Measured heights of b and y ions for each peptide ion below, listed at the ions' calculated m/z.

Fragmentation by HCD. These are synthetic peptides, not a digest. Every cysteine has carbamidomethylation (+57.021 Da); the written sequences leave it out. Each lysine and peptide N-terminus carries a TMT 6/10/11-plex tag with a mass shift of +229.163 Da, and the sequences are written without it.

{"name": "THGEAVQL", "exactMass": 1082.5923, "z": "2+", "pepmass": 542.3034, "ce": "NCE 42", "peakList": [[132.1019, 7.0, "y(1)"], [260.1605, 3.0, "y(2)"], [327.6741, 100.0, "b(4) 2+"], [331.2179, 9.0, "b(1)"], [363.1926, 70.0, "b(5) 2+"], [412.7268, 2.0, "b(6) 2+"], [468.2768, 18.0, "b(2)"], [525.2983, 10.0, "b(3)"], [654.3409, 42.0, "b(4)"], [725.3780, 39.0, "b(5)"], [824.4464, 8.0, "b(6)"]]}

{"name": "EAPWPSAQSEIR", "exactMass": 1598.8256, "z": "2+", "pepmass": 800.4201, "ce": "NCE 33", "peakList": [[175.1190, 24.0, "y(1)"], [288.2030, 39.0, "y(2)"], [359.2128, 79.0, "b(1)"], [430.2499, 73.0, "b(2)"], [444.2327, 2.0, "y(8) 2+"], [527.3027, 14.0, "b(3)"], [703.3734, 4.0, "y(6)"], [713.3820, 56.0, "b(4)"], [790.4053, 4.0, "y(7)"], [887.4581, 60.0, "y(8)"], [897.4668, 8.0, "b(6)"], [968.5039, 7.0, "b(7)"], [1073.5375, 12.0, "y(9)"], [1096.5625, 7.0, "b(8)"], [1170.5902, 100.0, "y(10)"], [1183.5945, 2.0, "b(9)"], [1241.6273, 44.0, "y(11)"], [1312.6371, 16.0, "b(10)"], [1425.7212, 8.0, "b(11)"]]}

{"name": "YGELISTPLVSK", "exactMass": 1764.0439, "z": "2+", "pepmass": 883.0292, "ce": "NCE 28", "peakList": [[376.2757, 30.0, "y(1)"], [393.2336, 30.0, "b(1)"], [450.2550, 9.0, "b(2)"], [463.3078, 56.0, "y(2)"], [562.3762, 18.0, "y(3)"], [579.2976, 47.0, "b(3)"], [692.3817, 55.0, "b(4)"], [772.5130, 100.0, "y(5)"], [805.4657, 82.0, "b(5)"], [873.5607, 33.0, "y(6)"], [892.4977, 35.0, "b(6)"], [960.5927, 77.0, "y(7)"], [993.5454, 55.0, "b(7)"], [1073.6768, 22.0, "y(8)"], [1186.7609, 16.0, "y(9)"], [1203.6823, 9.0, "b(9)"], [1302.7506, 16.0, "b(10)"], [1372.8250, 14.0, "y(11)"], [1389.7827, 6.0, "b(11)"]]}

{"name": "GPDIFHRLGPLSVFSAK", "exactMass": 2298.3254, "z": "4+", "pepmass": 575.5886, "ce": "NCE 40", "peakList": [[287.1917, 7.0, "b(1)"], [351.5328, 3.0, "b(7) 3+"], [376.2757, 72.0, "y(1)"], [408.2346, 18.0, "b(9) 3+"], [440.5856, 8.0, "b(10) 3+"], [447.3128, 64.0, "y(2)"], [448.7450, 2.0, "b(6) 2+"], [478.2803, 3.0, "b(11) 3+"], [499.2714, 51.0, "b(3)"], [507.2909, 5.0, "b(12) 3+"], [526.7956, 12.0, "b(7) 2+"], [534.3448, 100.0, "y(3)"], [583.3376, 5.0, "b(8) 2+"], [611.8483, 41.0, "b(9) 2+"], [612.3555, 41.0, "b(4)"], [624.3817, 2.0, "y(10) 2+"], [660.3747, 8.0, "b(10) 2+"], [681.4133, 48.0, "y(4)"], [702.4323, 4.0, "y(11) 2+"], [716.9167, 29.0, "b(11) 2+"], [759.4238, 11.0, "b(5)"], [760.4328, 54.0, "b(12) 2+"], [780.4817, 5.0, "y(5)"], [809.9670, 10.0, "b(13) 2+"], [883.5012, 2.0, "b(14) 2+"], [896.4828, 5.0, "b(6)"], [980.5978, 2.0, "y(7)"]]}

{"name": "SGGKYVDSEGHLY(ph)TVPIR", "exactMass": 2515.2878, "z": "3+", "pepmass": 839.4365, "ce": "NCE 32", "peakList": [[175.1190, 32.0, "y(1)"], [317.2022, 4.0, "b(1)"], [374.2237, 3.0, "b(2)"], [385.2558, 30.0, "y(3)"], [476.2868, 6.0, "b(5) 2+"], [484.3242, 4.0, "y(4)"], [525.8210, 11.0, "b(6) 2+"], [539.7759, 7.0, "y(8) 2+"], [568.2866, 6.0, "y(9) 2+"], [583.3345, 100.0, "b(7) 2+"], [585.3719, 4.0, "y(5)"], [626.8505, 7.0, "b(8) 2+"], [676.3239, 10.0, "y(11) 2+"], [691.3718, 25.0, "b(9) 2+"], [719.8826, 10.0, "b(10) 2+"], [788.4120, 26.0, "b(11) 2+"], [828.4016, 11.0, "y(6)"], [844.9540, 10.0, "b(12) 2+"], [941.4856, 13.0, "y(7)"], [966.4689, 6.0, "b(13) 2+"], [1016.9927, 4.0, "b(14) 2+"], [1066.5270, 12.0, "b(15) 2+"], [1078.5446, 3.0, "y(8)"], [1100.5537, 3.0, "y(17) 2+"], [1135.5659, 10.0, "y(9)"], [1165.6617, 5.0, "b(7)"], [1171.5953, 11.0, "b(17) 2+"], [1351.6406, 20.0, "y(11)"]]}

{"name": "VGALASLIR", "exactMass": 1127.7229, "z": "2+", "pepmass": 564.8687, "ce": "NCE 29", "peakList": [[175.1190, 96.0, "y(1)"], [288.2030, 3.0, "y(2)"], [329.2386, 60.0, "b(1)"], [386.2601, 11.0, "b(2)"], [457.2972, 16.0, "b(3)"], [559.3562, 12.0, "y(5)"], [570.3813, 20.0, "b(4)"], [641.4184, 24.0, "b(5)"], [672.4403, 14.0, "y(6)"], [728.4504, 46.0, "b(6)"], [743.4774, 9.0, "y(7)"], [800.4988, 100.0, "y(8)"], [841.5345, 75.0, "b(7)"], [954.6185, 65.0, "b(8)"]]}

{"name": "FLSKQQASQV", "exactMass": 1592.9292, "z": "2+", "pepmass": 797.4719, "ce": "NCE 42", "peakList": [[118.0863, 2.0, "y(1)"], [246.1448, 4.0, "y(2)"], [333.1768, 2.0, "y(3)"], [377.2386, 100.0, "b(1)"], [490.3227, 46.0, "b(2)"], [531.8392, 30.0, "b(5) 2+"], [577.3547, 26.0, "b(3)"], [595.8685, 49.0, "b(6) 2+"], [631.3871, 17.0, "b(7) 2+"], [674.9031, 13.0, "b(8) 2+"], [738.9324, 4.0, "b(9) 2+"], [934.6126, 3.0, "b(4)"], [1017.5891, 4.0, "y(7)"], [1062.6711, 4.0, "b(5)"], [1104.6211, 8.0, "y(8)"], [1190.7297, 4.0, "b(6)"], [1217.7051, 3.0, "y(9)"]]}